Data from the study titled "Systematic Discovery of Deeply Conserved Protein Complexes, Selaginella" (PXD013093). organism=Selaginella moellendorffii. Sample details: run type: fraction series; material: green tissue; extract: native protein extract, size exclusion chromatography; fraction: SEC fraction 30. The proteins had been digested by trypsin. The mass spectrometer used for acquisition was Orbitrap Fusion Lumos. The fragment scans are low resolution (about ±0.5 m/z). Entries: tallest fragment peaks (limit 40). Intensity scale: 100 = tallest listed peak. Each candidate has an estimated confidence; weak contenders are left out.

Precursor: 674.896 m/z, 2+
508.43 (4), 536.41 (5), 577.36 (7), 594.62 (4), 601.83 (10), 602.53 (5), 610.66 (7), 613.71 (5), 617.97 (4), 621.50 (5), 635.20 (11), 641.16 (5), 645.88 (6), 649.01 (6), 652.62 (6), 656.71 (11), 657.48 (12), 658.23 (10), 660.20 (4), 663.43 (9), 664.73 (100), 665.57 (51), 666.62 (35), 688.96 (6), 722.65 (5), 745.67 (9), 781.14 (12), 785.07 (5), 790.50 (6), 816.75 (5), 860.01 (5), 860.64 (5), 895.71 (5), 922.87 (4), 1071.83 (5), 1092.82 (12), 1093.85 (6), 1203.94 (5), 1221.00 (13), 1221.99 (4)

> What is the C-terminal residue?
Lysine (K)

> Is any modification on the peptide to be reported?
No, there is none to report.

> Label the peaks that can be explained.
621.50 → y5
722.65 → y6 +T
1092.82 → y9 +EIQ
1221.00 → y10 +Q
1203.94 → y10-NH3
1071.83 → b9-H2O
1093.85 → y9 M+1
1221.99 → y10 M+1

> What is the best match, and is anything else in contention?
KQEIQTFITIK
Match probability: 0.98

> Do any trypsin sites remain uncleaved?
Yes; the enzyme missed 1, after K1.